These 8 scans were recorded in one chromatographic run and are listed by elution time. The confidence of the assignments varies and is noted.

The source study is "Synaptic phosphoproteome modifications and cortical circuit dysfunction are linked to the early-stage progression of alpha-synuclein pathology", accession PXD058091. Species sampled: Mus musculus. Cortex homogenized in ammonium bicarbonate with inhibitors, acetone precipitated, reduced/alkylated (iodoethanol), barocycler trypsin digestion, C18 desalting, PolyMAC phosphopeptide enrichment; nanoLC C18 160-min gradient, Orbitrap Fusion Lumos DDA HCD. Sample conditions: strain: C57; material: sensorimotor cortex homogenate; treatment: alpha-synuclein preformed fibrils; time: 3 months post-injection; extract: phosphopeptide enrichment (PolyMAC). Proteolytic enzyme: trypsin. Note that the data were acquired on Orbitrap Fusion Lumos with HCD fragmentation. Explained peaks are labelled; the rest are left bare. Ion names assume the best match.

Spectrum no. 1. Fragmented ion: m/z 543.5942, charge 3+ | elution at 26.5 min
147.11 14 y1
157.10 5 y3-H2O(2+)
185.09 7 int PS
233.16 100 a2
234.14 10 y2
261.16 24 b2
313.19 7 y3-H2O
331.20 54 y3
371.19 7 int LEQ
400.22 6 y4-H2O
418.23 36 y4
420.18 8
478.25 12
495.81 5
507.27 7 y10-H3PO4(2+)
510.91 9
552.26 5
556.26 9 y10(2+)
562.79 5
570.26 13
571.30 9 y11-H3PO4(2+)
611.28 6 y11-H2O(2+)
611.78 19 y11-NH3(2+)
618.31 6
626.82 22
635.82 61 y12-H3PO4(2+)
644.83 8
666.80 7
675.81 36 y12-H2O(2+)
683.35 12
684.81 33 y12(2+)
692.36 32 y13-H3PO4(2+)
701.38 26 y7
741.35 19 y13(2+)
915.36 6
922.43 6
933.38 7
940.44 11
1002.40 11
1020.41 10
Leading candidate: FLEQSRS[Phospho]PSVSPSK
How sure: 70%
Not ruled out: FLEQS[Phospho]RSPSVSPSK 25%

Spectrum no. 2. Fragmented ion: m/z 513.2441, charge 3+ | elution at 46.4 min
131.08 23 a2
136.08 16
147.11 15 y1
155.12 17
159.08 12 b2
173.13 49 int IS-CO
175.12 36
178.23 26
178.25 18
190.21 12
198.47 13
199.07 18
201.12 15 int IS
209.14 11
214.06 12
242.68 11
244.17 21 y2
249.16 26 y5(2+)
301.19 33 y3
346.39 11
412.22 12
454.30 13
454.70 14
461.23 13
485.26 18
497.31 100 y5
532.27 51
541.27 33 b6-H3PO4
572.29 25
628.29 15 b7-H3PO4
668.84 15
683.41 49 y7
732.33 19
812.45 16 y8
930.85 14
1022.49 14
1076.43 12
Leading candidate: SAAES[Phospho]ISESVPVGPK
How sure: 80%
Not ruled out: S[Phospho]AAESISESVPVGPK 10%; SAAESIS[Phospho]ESVPVGPK 5%

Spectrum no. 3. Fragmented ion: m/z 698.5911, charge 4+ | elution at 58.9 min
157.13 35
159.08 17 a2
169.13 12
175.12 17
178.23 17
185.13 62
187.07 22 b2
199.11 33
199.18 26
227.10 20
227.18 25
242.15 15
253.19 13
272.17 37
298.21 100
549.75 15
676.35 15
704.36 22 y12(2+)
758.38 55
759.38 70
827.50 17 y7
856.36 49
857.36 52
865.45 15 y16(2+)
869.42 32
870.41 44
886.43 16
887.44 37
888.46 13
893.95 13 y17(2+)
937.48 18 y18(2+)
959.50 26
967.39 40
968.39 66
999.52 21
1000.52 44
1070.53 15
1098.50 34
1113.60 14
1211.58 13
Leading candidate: GEETAMWISGPGPAPSKST[Phospho]PEKLNVK
How sure: 20%
Not ruled out: GEETAMWISGPGPAPS[Phospho]KSTPEKLNVK 20%; GEETAMWISGPGPAPSKS[Phospho]TPEKLNVK 20%; something else 40%

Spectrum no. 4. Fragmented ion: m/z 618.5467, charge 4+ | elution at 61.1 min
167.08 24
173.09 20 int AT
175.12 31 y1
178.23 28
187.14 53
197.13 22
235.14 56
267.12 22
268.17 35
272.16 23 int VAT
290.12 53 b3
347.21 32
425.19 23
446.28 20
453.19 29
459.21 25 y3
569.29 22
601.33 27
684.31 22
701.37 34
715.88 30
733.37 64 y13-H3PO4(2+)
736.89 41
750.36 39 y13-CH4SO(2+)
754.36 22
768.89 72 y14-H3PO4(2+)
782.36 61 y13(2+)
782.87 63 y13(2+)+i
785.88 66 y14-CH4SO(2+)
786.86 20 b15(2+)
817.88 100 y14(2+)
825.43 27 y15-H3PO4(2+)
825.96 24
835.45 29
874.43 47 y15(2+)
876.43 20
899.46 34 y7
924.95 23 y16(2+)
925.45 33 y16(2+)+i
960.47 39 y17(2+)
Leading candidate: TGMYVATLAGSQS[Phospho]PKPLMVHM[Oxidation]R
How sure: 75%
Not ruled out: TGMYVATLAGS[Phospho]QSPKPLMVHM[Oxidation]R 15%

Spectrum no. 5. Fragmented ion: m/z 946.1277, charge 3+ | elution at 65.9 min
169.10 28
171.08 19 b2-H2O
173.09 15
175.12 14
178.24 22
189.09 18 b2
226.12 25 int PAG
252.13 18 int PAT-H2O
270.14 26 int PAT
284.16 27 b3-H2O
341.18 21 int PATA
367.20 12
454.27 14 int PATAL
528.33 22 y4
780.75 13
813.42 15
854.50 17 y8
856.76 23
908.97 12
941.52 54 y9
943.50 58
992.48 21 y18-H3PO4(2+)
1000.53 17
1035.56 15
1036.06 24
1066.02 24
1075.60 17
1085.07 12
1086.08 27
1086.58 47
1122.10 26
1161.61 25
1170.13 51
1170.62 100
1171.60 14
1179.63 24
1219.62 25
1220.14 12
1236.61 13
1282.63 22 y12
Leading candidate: STLPATALPLRVS[Phospho]S[Phospho]PEDSPAGTPQRK
How sure: 50%
Not ruled out: something else 50%

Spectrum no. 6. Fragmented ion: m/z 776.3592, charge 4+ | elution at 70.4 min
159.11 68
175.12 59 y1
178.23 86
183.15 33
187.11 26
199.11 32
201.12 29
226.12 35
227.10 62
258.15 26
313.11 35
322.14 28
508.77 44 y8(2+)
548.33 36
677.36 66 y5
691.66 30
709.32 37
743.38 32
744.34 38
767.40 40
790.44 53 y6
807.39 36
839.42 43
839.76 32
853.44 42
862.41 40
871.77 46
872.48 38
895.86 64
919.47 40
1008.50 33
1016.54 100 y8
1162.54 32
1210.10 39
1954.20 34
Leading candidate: ALQSHSS[Phospho]PEC[Carbamidomethyl]KEEPEPLSPELEYIPR
How sure: 30%
Not ruled out: ALQSHSSPEC[Carbamidomethyl]KEEPEPLS[Phospho]PELEYIPR 15%; ALQSHS[Phospho]SPEC[Carbamidomethyl]KEEPEPLSPELEYIPR 5%; ALQS[Phospho]HSSPEC[Carbamidomethyl]KEEPEPLSPELEYIPR 5%; something else 45%

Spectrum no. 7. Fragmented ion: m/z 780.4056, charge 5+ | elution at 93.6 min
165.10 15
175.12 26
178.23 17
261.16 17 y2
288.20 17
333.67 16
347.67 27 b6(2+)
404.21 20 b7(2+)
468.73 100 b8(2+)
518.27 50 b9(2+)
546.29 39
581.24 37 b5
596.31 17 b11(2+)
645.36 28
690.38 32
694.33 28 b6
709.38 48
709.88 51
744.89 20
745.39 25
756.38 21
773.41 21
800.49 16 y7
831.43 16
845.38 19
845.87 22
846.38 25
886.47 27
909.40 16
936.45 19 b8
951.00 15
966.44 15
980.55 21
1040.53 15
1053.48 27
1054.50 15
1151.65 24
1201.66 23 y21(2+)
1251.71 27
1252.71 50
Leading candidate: DGRDHIIEVVGSSMPLIGDHQDEDKQLIVELVVNK
How sure: 90%
Not ruled out: n/a

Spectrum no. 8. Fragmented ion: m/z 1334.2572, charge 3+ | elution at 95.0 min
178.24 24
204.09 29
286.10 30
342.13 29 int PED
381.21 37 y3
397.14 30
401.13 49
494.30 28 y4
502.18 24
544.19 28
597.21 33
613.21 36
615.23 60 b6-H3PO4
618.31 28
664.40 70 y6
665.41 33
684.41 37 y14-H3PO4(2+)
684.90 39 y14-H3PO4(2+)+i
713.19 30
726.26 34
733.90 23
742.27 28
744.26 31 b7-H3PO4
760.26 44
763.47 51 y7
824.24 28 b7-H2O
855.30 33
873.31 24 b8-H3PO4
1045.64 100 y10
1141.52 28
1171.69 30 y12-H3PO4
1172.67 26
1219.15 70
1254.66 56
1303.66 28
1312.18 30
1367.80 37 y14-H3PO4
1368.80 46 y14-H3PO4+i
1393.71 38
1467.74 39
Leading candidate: [Acetyl]-ASES[Phospho]DTEEFYDAPEDVHLGTGYPVGS[Phospho]PGKVGLLSFK
How sure: 60%
Not ruled out: [Acetyl]-AS[Phospho]ESDTEEFYDAPEDVHLGTGYPVGS[Phospho]PGKVGLLSFK 20%; [Acetyl]-ASESDT[Phospho]EEFYDAPEDVHLGTGYPVGS[Phospho]PGKVGLLSFK 10%